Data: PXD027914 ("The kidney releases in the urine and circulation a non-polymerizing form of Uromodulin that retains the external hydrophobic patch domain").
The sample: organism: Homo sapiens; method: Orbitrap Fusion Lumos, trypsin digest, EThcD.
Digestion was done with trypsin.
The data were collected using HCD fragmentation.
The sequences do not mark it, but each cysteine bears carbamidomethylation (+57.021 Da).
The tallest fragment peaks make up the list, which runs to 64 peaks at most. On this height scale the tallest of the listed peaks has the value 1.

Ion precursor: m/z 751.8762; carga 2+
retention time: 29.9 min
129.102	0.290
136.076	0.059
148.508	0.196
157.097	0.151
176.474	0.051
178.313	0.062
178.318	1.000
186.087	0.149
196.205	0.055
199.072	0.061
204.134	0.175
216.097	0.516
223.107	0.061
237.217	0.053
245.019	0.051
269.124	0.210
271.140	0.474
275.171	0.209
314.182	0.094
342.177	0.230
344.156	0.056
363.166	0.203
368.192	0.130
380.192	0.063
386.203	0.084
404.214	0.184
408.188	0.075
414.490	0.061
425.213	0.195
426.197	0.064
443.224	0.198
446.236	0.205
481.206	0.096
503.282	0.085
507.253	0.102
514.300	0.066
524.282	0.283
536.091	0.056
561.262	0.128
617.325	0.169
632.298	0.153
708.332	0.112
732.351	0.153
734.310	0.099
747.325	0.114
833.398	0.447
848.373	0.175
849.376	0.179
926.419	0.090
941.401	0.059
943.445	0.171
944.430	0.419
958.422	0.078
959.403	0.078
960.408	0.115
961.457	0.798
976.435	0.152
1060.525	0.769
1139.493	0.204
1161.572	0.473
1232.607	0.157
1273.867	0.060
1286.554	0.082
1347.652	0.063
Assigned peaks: y2 +GK at 204.13 | y3 +A at 275.17 | y4 +E at 404.21 | y5 +V at 503.28 | y6 +N at 617.33 | y7 +D at 732.35 | y8 +T at 833.40 | y9 +Q at 961.46 | y10 +V at 1060.53 | y11 +T at 1161.57 | y12 +A at 1232.61 | b2 +GV at 157.10 | b3 +N at 271.14 | b4 +A at 342.18 | b5 +T at 443.22 | y4-H2O at 386.20 | y9-H2O at 943.45 | y9-NH3 at 944.43 | b5-H2O at 425.21 | b5-NH3 at 426.20 | b6-H2O at 524.28 | a2 at 129.10 | a4 at 314.18 | int. NA at 186.09
Interpretation: GVNATVQTDNVEAGK
Estimated confidence: 0.99
Modifications: none | Formula: C61H103N19O25 | Backbone bonds with an ion: 12 of 14 | Neutral mass: 1501.738 Da